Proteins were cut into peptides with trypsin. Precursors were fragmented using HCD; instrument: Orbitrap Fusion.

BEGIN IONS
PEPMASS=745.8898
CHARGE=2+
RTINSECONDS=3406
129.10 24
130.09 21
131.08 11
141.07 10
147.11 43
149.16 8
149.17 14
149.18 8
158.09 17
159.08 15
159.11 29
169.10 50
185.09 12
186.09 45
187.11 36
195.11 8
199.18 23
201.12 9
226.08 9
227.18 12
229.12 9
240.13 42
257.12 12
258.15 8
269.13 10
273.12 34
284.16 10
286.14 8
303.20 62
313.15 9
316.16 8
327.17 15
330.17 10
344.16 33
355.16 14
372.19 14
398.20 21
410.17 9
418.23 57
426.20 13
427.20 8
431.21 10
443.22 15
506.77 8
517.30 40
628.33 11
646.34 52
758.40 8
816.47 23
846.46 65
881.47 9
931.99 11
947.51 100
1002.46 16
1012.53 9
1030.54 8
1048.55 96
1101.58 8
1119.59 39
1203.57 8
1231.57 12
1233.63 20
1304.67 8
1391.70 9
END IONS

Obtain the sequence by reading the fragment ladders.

Converting the precursor at m/z 745.8898 (2+) to neutral mass gives 1489.765 Da.

y ions read from the C-terminal end; the starting point is water plus a proton (19.018):
y1 147.11: +128.09 = K
y ion 303.20: +156.09 = tentatively R, or G + V, order unknown
y ion 418.23: +115.03 = D
y ion 517.30: +99.07 = V
y ion 646.34: +129.04 = E
y ion 846.46: +200.12 = tentatively L/I + S, or T + V, order unknown
y ion 947.51: +101.05 = T
y ion 1048.55: +101.04 = T
y ion 1119.59: +71.04 = A
y ion 1233.63: +114.04 = N
y ion 1304.67: +71.04 = A
y ion 1391.70: +87.03 = S
MH+ - last y ion: 99.07 = V

Reading from the N-terminal end, the b series starts at a proton (1.007):
b2 187.11: +186.10 = tentatively S + V, order unknown
b3 258.15: +71.04 = A
b4 372.19: +114.04 = N
b5 443.22: +71.03 = A

Result: VSANATT{200.12}EVD{156.09}K, incomplete where a mass is shown.

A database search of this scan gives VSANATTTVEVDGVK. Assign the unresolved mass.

200.12: TV, 200.116 by calculation
156.09: GV, 156.090 by calculation
Whole peptide: calculated 1489.762 Da, measured 1489.765.

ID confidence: 0.99
Ions assigned:
129.10 → y1-H2O
130.09 → y1-NH3
131.08 → int SA-CO
141.07 → int SA-H2O
147.11 → y1
158.09 → int AN-CO
159.08 → int SA
159.11 → a2
169.10 → b2-H2O
186.09 → int AN
187.11 → b2
201.12 → int TV
229.12 → int VE
240.13 → b3-H2O
257.12 → int ANA
258.15 → b3
273.12 → int SAN
303.20 → y3
330.17 → int TVE
344.16 → int SANA
355.16 → b4-NH3
372.19 → b4
418.23 → y4
426.20 → b5-NH3
431.21 → int TTVE
443.22 → b5
517.30 → y5
628.33 → y6-H2O
646.34 → y6
846.46 → y8
947.51 → y9
1030.54 → y10-H2O
1048.55 → y10
1101.58 → y11-H2O
1119.59 → y11
1233.63 → y12
1304.67 → y13
1391.70 → y14